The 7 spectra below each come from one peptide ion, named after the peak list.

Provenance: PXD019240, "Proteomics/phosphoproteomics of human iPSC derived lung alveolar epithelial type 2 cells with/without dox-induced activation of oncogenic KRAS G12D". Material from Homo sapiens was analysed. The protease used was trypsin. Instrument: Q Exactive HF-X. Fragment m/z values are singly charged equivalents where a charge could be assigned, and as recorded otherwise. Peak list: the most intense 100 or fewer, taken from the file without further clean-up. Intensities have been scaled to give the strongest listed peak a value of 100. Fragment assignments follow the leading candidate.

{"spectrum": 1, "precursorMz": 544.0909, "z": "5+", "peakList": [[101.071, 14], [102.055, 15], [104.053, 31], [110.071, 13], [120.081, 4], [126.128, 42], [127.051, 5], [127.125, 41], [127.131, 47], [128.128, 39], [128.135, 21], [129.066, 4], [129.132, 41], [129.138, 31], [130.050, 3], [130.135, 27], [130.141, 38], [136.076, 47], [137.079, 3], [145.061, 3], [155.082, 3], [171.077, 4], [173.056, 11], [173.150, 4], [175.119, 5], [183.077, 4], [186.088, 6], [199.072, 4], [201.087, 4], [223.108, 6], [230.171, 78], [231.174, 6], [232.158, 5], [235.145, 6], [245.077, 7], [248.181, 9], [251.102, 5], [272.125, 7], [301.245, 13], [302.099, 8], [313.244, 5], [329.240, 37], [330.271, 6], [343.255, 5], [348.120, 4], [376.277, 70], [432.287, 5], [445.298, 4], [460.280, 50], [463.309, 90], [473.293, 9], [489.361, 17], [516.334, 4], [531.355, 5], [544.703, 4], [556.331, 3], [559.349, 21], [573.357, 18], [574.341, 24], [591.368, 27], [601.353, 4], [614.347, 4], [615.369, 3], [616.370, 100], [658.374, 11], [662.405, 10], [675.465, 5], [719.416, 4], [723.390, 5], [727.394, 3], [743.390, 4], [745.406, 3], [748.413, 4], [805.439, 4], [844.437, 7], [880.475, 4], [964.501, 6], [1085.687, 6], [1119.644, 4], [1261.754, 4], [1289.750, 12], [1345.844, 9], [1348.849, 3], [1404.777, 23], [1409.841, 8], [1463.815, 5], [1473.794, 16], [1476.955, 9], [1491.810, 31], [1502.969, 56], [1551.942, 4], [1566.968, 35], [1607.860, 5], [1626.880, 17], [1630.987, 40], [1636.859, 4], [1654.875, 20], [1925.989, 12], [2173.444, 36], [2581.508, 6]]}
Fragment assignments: imm Q at 101.07, imm E at 102.06, imm M at 104.05, reporter ion at 126.13, reporter ion at 127.13, reporter ion at 127.13, reporter ion at 128.13, reporter ion at 128.14, reporter ion at 129.13, reporter ion at 129.14, reporter ion at 130.14, reporter ion at 130.14, imm Y at 136.08, imm Y M+1 at 137.08, internal GD-CO at 145.06, internal GD at 173.06, internal EA-H2O at 183.08, internal GQ at 186.09, internal EA at 201.09, internal SY-CO at 223.11, cleaved tag at 230.17, cleaved tag M+1 at 231.17, y2++ at 232.16, internal DE at 245.08, internal SY at 251.10, internal VGD at 272.13, a1 at 301.25, internal GDE at 302.10, b1 at 329.24, y1 at 376.28, a2 at 432.29, y2-H2O at 445.30, b2 at 460.28, y2 at 463.31, internal K[TMT6plex]D at 473.29, a3 at 531.36, b3 at 559.35, y3-H2O at 573.36, y3-NH3 at 574.34, y3 at 591.37, internal QK[TMT6plex]D at 601.35, b4 at 616.37, internal GQK[TMT6plex]D at 658.37, y4 at 662.41, internal K[TMT6plex]DSY at 723.39, a8 at 1261.75, b8 at 1289.75, b9 at 1404.78, a10 at 1463.82, b10-H2O at 1473.79, b10 at 1491.81, a11 at 1626.88, b11-H2O at 1636.86, b11 at 1654.88, b14 at 1925.99
Peptide matches: {"[TMT6plex]-VMVGMGQK[TMT6plex]DSYVGDEAQSK[TMT6plex]": "very high"}
Bond coverage: 13 of 18

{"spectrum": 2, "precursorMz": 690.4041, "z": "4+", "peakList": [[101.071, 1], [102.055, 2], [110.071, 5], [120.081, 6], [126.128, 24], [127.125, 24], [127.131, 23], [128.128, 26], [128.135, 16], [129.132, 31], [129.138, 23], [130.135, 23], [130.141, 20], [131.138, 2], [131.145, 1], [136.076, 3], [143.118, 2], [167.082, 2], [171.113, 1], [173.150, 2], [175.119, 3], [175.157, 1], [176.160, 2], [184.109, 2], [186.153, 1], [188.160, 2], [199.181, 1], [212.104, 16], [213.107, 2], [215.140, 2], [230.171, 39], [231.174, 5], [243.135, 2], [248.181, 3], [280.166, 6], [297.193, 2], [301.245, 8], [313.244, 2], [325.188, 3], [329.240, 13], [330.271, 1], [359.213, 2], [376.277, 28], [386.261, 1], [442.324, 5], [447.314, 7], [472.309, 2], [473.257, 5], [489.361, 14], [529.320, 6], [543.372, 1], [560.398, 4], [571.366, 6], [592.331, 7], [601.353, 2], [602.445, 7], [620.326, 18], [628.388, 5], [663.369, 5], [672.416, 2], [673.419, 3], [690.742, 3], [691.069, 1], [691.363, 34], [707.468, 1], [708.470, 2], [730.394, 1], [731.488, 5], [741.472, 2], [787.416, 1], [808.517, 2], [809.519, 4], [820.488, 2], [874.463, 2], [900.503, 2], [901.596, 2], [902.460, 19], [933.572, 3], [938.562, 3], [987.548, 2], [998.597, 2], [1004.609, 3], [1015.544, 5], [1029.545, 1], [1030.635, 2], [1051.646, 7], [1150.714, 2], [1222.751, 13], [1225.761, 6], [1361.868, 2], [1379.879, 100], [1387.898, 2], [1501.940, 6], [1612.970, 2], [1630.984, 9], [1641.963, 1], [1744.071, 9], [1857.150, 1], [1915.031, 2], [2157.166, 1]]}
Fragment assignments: imm E at 102.06, imm F at 120.08, reporter ion at 126.13, reporter ion at 127.13, reporter ion at 127.13, reporter ion at 128.13, reporter ion at 128.14, reporter ion at 129.13, reporter ion at 129.14, reporter ion at 130.14, reporter ion at 130.14, reporter ion at 131.14, reporter ion at 131.15, cleaved tag at 230.17, cleaved tag M+1 at 231.17, internal PNI at 325.19, b1 at 359.21, y1 at 376.28, b3 at 473.26, y2 at 489.36, a4 at 592.33, internal ENK[TMT6plex] at 601.35, y3 at 602.45, b4 at 620.33, internal ENK[TMT6plex]E at 730.39, y4 at 731.49, a7 at 874.46, y6 at 901.60, b7 at 902.46, a8 at 987.55, b8 at 1015.54, y7 at 1030.64, y8 at 1387.90, y9 at 1501.94, y10-H2O at 1612.97, y10 at 1630.98, y11 at 1744.07, y12 at 1857.15, b14 at 1915.03, b16 at 2157.17
Peptide matches: {"[TMT6plex]-EGGFAPNILENK[TMT6plex]EGLELLK[TMT6plex]": "very high"}
Bond coverage: 15 of 18

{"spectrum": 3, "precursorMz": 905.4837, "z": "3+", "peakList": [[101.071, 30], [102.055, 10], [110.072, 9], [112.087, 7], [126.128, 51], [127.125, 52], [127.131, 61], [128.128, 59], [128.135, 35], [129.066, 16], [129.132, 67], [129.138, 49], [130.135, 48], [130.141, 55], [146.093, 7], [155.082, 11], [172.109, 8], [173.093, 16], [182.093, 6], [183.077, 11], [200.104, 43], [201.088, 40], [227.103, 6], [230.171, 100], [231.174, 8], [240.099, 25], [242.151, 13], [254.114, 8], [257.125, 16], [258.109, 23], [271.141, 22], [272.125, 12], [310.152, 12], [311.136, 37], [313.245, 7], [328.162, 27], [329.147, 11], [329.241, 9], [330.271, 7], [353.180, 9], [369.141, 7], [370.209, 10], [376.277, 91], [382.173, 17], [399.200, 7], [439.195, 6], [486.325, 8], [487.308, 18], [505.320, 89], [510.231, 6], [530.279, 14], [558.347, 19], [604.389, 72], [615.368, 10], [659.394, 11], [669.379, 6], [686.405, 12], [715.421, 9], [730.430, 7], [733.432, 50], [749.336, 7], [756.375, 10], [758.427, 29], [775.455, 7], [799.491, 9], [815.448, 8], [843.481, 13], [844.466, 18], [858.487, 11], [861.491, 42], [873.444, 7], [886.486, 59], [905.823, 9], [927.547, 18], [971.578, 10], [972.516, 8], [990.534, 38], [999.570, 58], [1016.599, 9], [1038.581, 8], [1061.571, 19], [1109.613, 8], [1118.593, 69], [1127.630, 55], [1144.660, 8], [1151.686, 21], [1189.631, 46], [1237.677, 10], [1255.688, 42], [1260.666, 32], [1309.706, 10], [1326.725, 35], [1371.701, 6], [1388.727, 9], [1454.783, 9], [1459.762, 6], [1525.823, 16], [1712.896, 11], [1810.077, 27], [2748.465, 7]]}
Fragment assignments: imm Q at 101.07, imm E at 102.06, reporter ion at 126.13, reporter ion at 127.13, reporter ion at 127.13, reporter ion at 128.13, reporter ion at 128.14, internal AG at 129.07, reporter ion at 129.13, reporter ion at 129.14, reporter ion at 130.14, reporter ion at 130.14, internal QA-CO at 172.11, a2 at 173.09, b2-H2O at 183.08, internal QA at 200.10, b2 at 201.09, cleaved tag at 230.17, cleaved tag M+1 at 231.17, internal EQ-H2O at 240.10, internal QL at 242.15, b3-H2O at 254.11, internal QQ at 257.13, internal EQ at 258.11, internal AQA at 271.14, b3 at 272.13, internal AEQ-H2O at 311.14, internal QQA at 328.16, internal AEQ at 329.15, internal QLQ at 370.21, y1 at 376.28, internal QAQA at 399.20, internal K[TMT6plex]Q at 486.33, y2-H2O at 487.31, y2 at 505.32, internal AEK[TMT6plex] at 558.35, y3 at 604.39, internal EK[TMT6plex]Q at 615.37, internal AEK[TMT6plex]Q at 686.41, y4-H2O at 715.42, a5 at 730.43, y4 at 733.43, b5 at 758.43, y5-H2O at 843.48, y5-NH3 at 844.47, a6 at 858.49, y5 at 861.49, b6 at 886.49, a7 at 971.58, y6-H2O at 972.52, y6 at 990.53, b7 at 999.57, y7 at 1061.57, b8-H2O at 1109.61, y8 at 1118.59, b8 at 1127.63, y9 at 1189.63, b9-H2O at 1237.68, b9 at 1255.69, y10 at 1260.67, b10-NH3 at 1309.71, b10 at 1326.73, y11-NH3 at 1371.70, y11 at 1388.73, b11 at 1454.78, y12 at 1459.76, b12 at 1525.82
Peptide matches: {"AEAEK[TMT6plex]QLQQAQAAGAEQEVEK[TMT6plex]": "very high"}
Bond coverage: 18 of 20

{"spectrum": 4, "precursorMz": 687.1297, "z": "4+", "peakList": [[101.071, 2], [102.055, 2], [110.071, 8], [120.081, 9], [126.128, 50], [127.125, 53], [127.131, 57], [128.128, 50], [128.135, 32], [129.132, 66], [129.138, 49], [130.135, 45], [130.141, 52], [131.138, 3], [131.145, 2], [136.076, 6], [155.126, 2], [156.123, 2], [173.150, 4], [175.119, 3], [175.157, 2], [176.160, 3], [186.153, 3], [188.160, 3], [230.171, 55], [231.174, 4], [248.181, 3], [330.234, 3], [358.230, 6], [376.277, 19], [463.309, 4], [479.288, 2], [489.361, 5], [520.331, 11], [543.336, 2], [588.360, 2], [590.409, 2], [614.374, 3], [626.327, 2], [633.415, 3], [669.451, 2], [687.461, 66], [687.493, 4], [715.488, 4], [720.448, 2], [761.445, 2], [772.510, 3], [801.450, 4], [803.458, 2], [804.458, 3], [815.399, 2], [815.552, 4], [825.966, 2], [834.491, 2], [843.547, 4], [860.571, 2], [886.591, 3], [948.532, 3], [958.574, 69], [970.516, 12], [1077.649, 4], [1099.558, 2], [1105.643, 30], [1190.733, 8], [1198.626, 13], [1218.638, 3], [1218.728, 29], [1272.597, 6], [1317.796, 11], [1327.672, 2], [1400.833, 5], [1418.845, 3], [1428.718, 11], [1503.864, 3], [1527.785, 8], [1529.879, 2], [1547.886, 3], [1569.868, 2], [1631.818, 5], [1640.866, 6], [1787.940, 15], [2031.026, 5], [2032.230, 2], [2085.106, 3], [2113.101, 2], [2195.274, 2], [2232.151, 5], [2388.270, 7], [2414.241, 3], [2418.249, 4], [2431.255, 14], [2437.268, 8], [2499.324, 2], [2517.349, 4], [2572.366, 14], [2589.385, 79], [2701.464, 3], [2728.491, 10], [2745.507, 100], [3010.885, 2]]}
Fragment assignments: imm Q at 101.07, imm E at 102.06, imm F at 120.08, reporter ion at 126.13, reporter ion at 127.13, reporter ion at 127.13, reporter ion at 128.13, reporter ion at 128.14, reporter ion at 129.13, reporter ion at 129.14, reporter ion at 130.14, reporter ion at 130.14, reporter ion at 131.14, reporter ion at 131.15, cleaved tag at 230.17, cleaved tag M+1 at 231.17, a1 at 330.23, b1 at 358.23, y1 at 376.28, y2 at 463.31, y3 at 520.33, y4 at 633.42, b2 at 715.49, y5 at 720.45, b3 at 772.51, a4 at 815.55, y7 at 834.49, b4 at 843.55, y8 at 948.53, b5 at 958.57, a6 at 1077.65, y9 at 1099.56, b6 at 1105.64, a7 at 1190.73, y10 at 1198.63, b7 at 1218.73, b8 at 1317.80, y11 at 1327.67, b9-H2O at 1400.83, b9 at 1418.85, y12 at 1428.72, y13 at 1527.79, b10-H2O at 1529.88, b10 at 1547.89, y14 at 1640.87, y15 at 1787.94, y18 at 2031.03, a16 at 2085.11, b16 at 2113.10, y19 at 2388.27, p at 2745.51
Peptide matches: {"[TMT6plex]-QK[TMT6plex]GADFLVTEVENGGSLGSK[TMT6plex] plus a sodium ion in place of a proton (+21.982 Da), site not determined": "high"}

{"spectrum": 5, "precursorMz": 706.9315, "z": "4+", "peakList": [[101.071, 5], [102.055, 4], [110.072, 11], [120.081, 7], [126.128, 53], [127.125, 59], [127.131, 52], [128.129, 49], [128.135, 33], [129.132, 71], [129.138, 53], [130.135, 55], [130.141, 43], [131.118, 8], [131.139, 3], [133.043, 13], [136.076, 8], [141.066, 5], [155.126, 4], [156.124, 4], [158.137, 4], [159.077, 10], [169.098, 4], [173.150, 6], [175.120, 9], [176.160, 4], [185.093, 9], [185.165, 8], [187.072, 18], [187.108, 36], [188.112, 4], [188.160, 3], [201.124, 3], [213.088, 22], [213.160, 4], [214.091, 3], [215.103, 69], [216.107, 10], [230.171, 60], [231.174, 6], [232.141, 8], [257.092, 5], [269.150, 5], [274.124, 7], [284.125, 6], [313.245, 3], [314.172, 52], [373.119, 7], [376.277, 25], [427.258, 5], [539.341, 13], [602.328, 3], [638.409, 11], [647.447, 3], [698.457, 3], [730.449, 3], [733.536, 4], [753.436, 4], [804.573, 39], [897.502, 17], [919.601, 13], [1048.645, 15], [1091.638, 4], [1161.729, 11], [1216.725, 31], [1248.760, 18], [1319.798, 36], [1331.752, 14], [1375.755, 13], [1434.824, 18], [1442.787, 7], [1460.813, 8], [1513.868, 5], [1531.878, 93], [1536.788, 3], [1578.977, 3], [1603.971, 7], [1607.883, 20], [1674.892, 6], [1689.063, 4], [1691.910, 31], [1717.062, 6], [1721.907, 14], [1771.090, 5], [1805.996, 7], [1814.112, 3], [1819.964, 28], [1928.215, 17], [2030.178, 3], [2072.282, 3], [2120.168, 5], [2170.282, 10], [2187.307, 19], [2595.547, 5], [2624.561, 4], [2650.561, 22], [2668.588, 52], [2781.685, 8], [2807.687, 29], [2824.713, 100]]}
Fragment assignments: imm Q at 101.07, reporter ion at 126.13, reporter ion at 127.13, reporter ion at 127.13, reporter ion at 128.13, reporter ion at 128.14, reporter ion at 129.13, reporter ion at 129.14, reporter ion at 130.14, reporter ion at 130.14, reporter ion at 131.14, imm Y at 136.08, cleaved tag at 230.17, cleaved tag M+1 at 231.17, y1 at 376.28, y2 at 539.34, y3 at 638.41, y4 at 753.44, b6 at 897.50, y7 at 1091.64, b10-NH3 at 1603.97, b11-NH3 at 1717.06, b12-NH3 at 1814.11, y12 at 1928.22, b14 at 2072.28, b15-NH3 at 2170.28, b15 at 2187.31, p at 2824.71
Peptide matches: {"[TMT6plex]-PTRPTDK[TMT6plex]PLRLPLQDVYK[TMT6plex]": "high"}
Bond coverage: 6 of 17

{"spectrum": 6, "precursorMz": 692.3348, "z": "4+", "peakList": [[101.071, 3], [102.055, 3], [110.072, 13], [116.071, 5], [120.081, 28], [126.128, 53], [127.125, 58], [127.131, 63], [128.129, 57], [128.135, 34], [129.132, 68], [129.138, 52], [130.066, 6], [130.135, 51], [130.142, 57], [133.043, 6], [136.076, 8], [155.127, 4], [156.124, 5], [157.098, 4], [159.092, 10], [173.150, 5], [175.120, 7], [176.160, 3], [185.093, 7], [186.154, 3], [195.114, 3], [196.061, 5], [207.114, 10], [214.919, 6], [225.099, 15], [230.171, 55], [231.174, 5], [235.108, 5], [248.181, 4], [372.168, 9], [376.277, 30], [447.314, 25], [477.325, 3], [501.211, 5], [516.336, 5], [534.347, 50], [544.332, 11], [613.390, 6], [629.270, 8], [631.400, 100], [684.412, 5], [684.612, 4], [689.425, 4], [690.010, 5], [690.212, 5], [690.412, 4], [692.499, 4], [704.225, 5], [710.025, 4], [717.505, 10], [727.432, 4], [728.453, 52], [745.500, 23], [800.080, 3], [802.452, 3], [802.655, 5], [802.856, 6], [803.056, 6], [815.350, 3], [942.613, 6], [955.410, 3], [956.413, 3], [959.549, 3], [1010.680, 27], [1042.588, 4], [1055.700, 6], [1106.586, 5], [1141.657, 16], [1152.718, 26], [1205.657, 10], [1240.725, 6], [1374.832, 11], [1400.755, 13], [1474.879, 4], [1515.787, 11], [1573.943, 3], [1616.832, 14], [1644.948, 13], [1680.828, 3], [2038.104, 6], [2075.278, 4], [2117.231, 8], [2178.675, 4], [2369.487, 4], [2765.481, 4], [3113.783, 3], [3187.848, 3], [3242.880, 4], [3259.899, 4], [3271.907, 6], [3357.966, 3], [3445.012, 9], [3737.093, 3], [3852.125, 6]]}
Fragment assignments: imm Q at 101.07, imm E at 102.06, imm H at 110.07, imm F at 120.08, reporter ion at 126.13, reporter ion at 127.13, reporter ion at 127.13, reporter ion at 128.13, reporter ion at 128.14, reporter ion at 129.13, reporter ion at 129.14, reporter ion at 130.14, reporter ion at 130.14, imm C(cam) at 133.04, imm W at 159.09, b2 at 225.10, cleaved tag at 230.17, cleaved tag M+1 at 231.17, b3 at 372.17, y1 at 376.28, y2 at 477.33, b4 at 501.21, b5 at 629.27, b6 at 815.35, b8-H2O at 955.41, b8-H2O M+1 at 956.41, y6 at 959.55, y7-CH4SO at 1042.59, y7 at 1106.59, y8-CH4SO at 1141.66, y8 at 1205.66, y9-CH4SO at 1240.73, y10-CH4SO at 1400.76, y11-CH4SO at 1515.79, y12-CH4SO at 1616.83, y12 at 1680.83
Peptide matches: {"SHFEQWGTLTDC[Carbamidomethyl]VVM[Oxidation]RDPNTK[TMT6plex]": "high"}
Bond coverage: 11 of 20

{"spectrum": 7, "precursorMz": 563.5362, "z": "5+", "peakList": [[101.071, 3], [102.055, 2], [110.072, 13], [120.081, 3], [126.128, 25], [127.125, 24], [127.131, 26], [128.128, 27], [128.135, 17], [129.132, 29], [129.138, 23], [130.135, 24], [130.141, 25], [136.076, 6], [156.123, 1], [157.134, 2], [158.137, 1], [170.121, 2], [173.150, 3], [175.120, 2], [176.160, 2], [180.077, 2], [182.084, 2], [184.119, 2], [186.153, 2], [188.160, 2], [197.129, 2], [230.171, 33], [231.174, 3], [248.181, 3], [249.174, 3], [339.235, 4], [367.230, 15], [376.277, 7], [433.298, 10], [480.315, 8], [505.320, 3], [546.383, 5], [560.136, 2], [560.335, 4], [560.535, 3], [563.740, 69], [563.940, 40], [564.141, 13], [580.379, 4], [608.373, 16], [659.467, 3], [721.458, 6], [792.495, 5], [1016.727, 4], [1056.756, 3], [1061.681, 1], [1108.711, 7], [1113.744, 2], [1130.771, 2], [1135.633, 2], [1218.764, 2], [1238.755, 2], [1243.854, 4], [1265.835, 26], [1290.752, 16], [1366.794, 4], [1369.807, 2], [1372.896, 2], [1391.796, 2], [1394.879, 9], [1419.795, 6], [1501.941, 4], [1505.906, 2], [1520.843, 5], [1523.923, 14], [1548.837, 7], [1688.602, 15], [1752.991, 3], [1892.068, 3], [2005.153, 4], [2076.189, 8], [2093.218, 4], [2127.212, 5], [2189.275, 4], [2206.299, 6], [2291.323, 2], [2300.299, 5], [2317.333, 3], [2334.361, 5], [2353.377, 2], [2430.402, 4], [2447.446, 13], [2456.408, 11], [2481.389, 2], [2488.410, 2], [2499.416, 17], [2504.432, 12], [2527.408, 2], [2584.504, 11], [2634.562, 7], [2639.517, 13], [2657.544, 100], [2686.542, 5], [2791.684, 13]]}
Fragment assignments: imm Q at 101.07, imm E at 102.06, imm H at 110.07, reporter ion at 126.13, reporter ion at 127.13, reporter ion at 127.13, reporter ion at 128.13, reporter ion at 128.14, reporter ion at 129.13, reporter ion at 129.14, reporter ion at 130.14, reporter ion at 130.14, b1++ at 184.12, cleaved tag at 230.17, cleaved tag M+1 at 231.17, a1 at 339.24, b1 at 367.23, y1 at 376.28, y2 at 433.30, b2 at 480.32, y3 at 546.38, p-NH3^5 at 560.14, p-NH3^5 M+1 at 560.34, p-NH3^5 M+2 at 560.54, a3 at 580.38, b3 at 608.37, y4 at 659.47, b4 at 721.46, b5 at 792.50, y5 at 1016.73, b7 at 1061.68, y6-NH3 at 1113.74, y6 at 1130.77, y7 at 1243.85, b9 at 1290.75, a10 at 1391.80, y8 at 1394.88, b10 at 1419.80, y9-H2O at 1505.91, y9 at 1523.92, y11 at 1752.99, y12-NH3 at 1892.07, y13-NH3 at 2005.15, y14-NH3 at 2076.19, y14 at 2093.22, y15-NH3 at 2189.28, y15 at 2206.30, y16-NH3 at 2317.33, y16 at 2334.36, y17-NH3 at 2430.40, y17 at 2447.45
Peptide matches: {"[TMT6plex]-HLQLAIRNDEELNK[TMT6plex]LLGK[TMT6plex] + a sodium ion in place of a proton (+21.982 Da) (site open)": "high"}